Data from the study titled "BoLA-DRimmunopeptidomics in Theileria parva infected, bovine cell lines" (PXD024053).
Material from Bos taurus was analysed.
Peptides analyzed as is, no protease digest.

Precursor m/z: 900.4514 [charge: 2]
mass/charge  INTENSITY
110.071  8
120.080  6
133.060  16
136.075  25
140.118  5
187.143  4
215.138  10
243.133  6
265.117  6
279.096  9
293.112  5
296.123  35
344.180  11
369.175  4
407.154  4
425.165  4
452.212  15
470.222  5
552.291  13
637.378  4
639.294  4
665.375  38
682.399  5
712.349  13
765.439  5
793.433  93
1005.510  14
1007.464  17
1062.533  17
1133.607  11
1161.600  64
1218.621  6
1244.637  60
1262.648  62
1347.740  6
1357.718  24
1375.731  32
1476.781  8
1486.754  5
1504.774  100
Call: HGPFLIQPDGVTLEYN, probability 99%
Modified residues: none
Elemental formula: C83H122N20O25
Theoretical neutral mass: 1798.8890 Da
Cleavages seen: 10 of 15
Fragment ions: 110.071 = immonium H, 120.080 = immonium F, 133.060 = y1+, 136.075 = immonium Y, 187.143 = internal-TL-CO, 215.138 = internal-TL, 243.133 = internal-LE, 265.117 = internal-EY-CO, 279.096 = y2-NH3+, 293.112 = internal-EY, 296.123 = y2+, 344.180 = internal-TLE, 369.175 = internal-PDGV, 407.154 = y3-H2O+, 425.165 = y3+, 470.222 = internal-PDGVT, 552.291 = b5+, 637.378 = a6+, 639.294 = y5+, 665.375 = b6+, 765.439 = a7+, 793.433 = b7+, 1005.510 = b9+, 1007.464 = y9+, 1062.533 = b10+, 1133.607 = a11+, 1161.600 = b11+, 1244.637 = b12-H2O+, 1262.648 = b12+, 1347.740 = a13+, 1357.718 = b13-H2O+, 1375.731 = b13+, 1476.781 = a14+, 1486.754 = b14-H2O+, 1504.774 = b14+